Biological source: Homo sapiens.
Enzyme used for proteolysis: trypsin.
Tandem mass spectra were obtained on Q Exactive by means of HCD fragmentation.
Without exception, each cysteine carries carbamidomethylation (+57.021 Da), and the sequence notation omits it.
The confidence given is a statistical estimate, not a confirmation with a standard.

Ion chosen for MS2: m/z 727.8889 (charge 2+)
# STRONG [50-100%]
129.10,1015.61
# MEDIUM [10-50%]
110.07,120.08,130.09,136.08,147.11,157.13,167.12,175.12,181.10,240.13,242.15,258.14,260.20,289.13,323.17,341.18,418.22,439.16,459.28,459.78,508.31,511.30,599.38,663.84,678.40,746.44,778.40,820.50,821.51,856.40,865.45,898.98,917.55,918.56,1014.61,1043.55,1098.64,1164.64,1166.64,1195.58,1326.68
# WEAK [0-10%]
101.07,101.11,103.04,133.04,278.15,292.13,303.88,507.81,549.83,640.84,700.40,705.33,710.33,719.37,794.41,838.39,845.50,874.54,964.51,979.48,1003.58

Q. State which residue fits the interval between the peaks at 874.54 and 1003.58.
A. Subtraction gives 129.04, which matches the residue mass of glutamate (E) (129.04).

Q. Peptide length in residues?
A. The peptide has 11 residues.

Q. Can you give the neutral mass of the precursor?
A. 1453.763 Da = 2 × (m/z − 1.00728).

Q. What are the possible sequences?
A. KCYEKFPLELK [99%]

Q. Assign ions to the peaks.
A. {"a1": 101.11, "immonium F": 120.08, "y1-H2O": 129.10, "y1-NH3": 130.09, "immonium C(cam)": 133.04, "immonium Y": 136.08, "y1": 147.11, "y2": 260.20, "b2": 289.13, "y5": 599.38, "y10 2+": 663.84, "precursor-NH3 2+": 719.37, "y6": 746.44, "b6-H2O": 838.39, "b6": 856.40, "y7": 874.54, "y8": 1003.58, "y9": 1166.64, "b9": 1195.58, "y10": 1326.68}

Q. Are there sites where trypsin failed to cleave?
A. Missed after K1 and K5; count 2.

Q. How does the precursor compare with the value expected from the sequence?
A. Taking 727.8892 as the calculated m/z, the error equals -0.5 ppm.

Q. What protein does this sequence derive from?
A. LIM and senescent cell antigen-like-containing domain protein 1 (LIMS1, P48059), residues 302 to 312.

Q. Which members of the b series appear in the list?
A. b2, b6 and b9.